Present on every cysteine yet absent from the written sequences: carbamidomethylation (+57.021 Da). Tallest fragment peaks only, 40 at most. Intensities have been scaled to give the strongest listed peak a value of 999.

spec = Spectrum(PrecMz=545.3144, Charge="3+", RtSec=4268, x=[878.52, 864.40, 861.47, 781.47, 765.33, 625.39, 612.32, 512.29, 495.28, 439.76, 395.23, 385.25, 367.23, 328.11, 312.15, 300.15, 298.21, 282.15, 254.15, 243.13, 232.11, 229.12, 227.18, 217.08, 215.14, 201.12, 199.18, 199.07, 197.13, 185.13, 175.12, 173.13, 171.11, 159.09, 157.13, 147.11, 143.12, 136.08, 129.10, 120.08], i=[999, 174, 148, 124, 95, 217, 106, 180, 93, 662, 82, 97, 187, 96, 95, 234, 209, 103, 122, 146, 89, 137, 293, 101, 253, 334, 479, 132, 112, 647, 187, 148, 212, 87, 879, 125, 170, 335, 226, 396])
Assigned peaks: {"y1": 175.12, "y4": 512.29, "y7": 781.47, "y8": 878.52, "y8^2+": 439.76, "y11^2+": 612.32, "b2": 185.13, "b3": 298.21, "y9-18^2+": 495.28, "a2": 157.13, "int IS-28": 173.13, "int DT-18": 199.07, "int IL-28": 199.18, "int IS": 201.12, "int DT": 217.08, "int IL": 227.18, "int LD": 229.12, "int PGV": 254.15, "int PGVI": 367.23}
Possible peptides:
  AILLDTEPGVISHIR | 99%
Calculated mass: 1632.9199 Da | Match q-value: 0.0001 | Protein's organism: Giardia intestinalis | Measured neutral mass: 1632.921 Da | Stretches of unproven order: A1-I2, D5-E7, G9-I11, S12-I14

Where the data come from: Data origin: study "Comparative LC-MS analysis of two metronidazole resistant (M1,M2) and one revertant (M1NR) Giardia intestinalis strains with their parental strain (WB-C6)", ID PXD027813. Sample: Giardia lamblia ATCC 50803. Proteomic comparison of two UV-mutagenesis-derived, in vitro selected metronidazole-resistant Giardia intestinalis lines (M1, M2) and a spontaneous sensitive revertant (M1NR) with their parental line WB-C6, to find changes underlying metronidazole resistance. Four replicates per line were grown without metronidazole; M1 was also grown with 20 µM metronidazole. Sample details: material: trophozoite cells; medium: TYI-S-33; strain: WB-C6; genotype: parental, metronidazole sensitive. The enzyme used for digestion was trypsin. Instrument used: Q Exactive Plus. Fragmentation used: HCD.